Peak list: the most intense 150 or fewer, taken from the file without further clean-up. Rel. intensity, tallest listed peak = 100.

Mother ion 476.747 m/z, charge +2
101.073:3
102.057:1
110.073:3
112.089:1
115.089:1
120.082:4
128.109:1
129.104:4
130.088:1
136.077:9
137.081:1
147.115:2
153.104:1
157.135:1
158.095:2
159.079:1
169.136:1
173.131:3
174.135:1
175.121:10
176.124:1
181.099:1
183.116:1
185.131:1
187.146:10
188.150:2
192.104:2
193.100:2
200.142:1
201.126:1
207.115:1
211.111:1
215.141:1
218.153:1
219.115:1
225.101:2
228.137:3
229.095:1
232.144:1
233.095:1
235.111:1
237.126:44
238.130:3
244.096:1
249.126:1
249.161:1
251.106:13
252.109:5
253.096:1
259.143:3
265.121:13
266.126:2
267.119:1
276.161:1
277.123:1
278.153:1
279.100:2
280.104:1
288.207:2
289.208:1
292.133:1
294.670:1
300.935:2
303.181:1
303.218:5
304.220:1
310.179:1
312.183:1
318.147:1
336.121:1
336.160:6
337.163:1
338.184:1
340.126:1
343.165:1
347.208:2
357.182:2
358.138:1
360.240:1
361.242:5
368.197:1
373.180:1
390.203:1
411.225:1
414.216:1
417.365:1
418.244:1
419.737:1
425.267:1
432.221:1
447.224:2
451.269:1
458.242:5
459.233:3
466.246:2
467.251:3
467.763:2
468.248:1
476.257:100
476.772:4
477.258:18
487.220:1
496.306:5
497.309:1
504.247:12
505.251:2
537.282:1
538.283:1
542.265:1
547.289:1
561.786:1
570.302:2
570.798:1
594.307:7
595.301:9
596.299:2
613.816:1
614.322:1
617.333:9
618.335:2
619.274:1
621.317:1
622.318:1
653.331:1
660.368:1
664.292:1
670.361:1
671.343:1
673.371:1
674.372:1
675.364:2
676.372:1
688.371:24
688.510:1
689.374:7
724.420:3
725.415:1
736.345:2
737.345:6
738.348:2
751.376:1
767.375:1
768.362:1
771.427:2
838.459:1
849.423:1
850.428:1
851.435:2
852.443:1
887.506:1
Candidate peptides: {"TYALGGNEK": "98%"}
Theoretical neutral mass: 951.4662 Da
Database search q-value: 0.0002
Precursor neutral mass: 951.479 Da
What each peak is: [(102.057, "imm. E"), (129.104, "y1-H2O"), (130.088, "y1-NH3"), (136.077, "imm. Y"), (137.081, "imm. Y 13C"), (147.115, "y1"), (157.135, "internal-AL-CO"), (185.131, "internal-AL"), (207.115, "internal-YA-CO"), (229.095, "internal-GGN"), (235.111, "internal-YA"), (237.126, "a2"), (238.130, "a2 13C"), (244.096, "internal-NE"), (265.121, "b2"), (266.126, "b2 13C"), (276.161, "y2"), (318.147, "b3-H2O"), (336.160, "b3"), (337.163, "b3 13C"), (358.138, "internal-GGNE"), (373.180, "y3-NH3"), (390.203, "y3"), (447.224, "y4"), (487.220, "y5-NH3"), (504.247, "y5"), (505.251, "y5 13C"), (617.333, "y6"), (618.335, "y6 13C"), (670.361, "y7-H2O"), (671.343, "y7-NH3"), (688.371, "y7"), (689.374, "y7 13C"), (851.435, "y8"), (852.443, "y8 13C")]
Probable second peptide in the scan: LNEVAIHR, 2+, precursor 476.28. Ions: y1 175.121, b2 228.137, y2 312.183, b3 357.182, y3 425.267, y4 496.306, y6 724.420, y7 838.459

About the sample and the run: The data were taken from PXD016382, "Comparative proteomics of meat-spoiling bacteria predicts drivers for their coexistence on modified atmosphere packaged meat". The sample: material: bacterial cells; medium: meat simulation medium; time: exponential growth phase. Proteolytic enzyme: trypsin. Fragment spectra were generated by HCD and measured on Q Exactive HF-X.